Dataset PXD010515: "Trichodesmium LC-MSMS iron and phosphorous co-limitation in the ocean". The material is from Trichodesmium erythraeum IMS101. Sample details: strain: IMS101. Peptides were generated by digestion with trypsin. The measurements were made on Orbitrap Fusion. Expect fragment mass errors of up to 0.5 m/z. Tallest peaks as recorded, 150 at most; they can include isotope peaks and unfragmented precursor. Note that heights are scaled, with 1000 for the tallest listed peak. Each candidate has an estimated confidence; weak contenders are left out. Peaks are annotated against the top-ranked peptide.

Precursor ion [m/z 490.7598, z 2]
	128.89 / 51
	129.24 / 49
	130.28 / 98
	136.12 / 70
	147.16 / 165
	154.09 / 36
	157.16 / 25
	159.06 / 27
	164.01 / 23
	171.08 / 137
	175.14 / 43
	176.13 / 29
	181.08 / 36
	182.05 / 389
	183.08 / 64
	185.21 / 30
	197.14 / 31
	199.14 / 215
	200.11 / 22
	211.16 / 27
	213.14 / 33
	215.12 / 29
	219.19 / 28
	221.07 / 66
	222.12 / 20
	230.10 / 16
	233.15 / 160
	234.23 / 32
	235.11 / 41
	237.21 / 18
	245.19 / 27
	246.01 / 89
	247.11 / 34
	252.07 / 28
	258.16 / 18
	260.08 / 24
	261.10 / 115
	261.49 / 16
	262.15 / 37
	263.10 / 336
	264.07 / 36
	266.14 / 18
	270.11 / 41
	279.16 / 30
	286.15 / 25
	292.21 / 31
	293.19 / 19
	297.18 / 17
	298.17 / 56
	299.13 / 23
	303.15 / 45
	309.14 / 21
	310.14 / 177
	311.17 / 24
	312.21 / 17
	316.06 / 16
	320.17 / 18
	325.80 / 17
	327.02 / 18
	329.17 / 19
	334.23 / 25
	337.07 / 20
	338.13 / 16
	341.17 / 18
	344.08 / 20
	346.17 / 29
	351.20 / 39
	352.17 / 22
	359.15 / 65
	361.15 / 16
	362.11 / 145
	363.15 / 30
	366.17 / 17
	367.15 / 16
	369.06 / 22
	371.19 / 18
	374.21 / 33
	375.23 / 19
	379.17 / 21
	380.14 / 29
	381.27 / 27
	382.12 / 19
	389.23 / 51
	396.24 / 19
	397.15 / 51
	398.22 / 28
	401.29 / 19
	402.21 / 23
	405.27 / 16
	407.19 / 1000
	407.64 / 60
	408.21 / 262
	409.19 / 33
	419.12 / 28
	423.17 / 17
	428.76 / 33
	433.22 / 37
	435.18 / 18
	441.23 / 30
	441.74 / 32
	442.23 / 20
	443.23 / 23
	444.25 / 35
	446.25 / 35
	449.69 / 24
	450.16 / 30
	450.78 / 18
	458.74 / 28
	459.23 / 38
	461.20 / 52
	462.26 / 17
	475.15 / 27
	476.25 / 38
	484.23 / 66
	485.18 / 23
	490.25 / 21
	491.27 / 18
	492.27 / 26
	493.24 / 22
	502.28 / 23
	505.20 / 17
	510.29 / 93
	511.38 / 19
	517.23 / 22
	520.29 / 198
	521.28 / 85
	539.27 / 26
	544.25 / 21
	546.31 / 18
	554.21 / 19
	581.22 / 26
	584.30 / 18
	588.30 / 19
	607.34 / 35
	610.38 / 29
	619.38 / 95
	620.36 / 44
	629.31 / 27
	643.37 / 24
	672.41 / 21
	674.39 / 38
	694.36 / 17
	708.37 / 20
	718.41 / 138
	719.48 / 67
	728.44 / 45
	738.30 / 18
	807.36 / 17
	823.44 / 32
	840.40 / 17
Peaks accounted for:
y1	147.16
y2	310.14
y3	407.19
y4	520.29
y4 2+	261.10
y5	619.38
y6	718.41
b2	263.10
b3	362.11
b4	461.20
y3-H2O	389.23
b2-NH3	246.01
a2	235.11
immonium Y	136.12
b3 13C	363.15
b4 13C	462.26
y4 13C	521.28
y5 13C	620.36
y6 13C	719.48
Interpretation: DM(ox)VVIPYK
Confidence: near certain
Molecular formula: C45H73N9O13S
Calculated monoisotopic mass: 979.5049 Da
Mass error: +0.2 ppm
Explained intensity: 38%
Backbone bonds with an ion: 6 of 7
Source protein: Glucose-6-phosphate isomerase (pgi, Q10XI2)
Protein positions: 299-306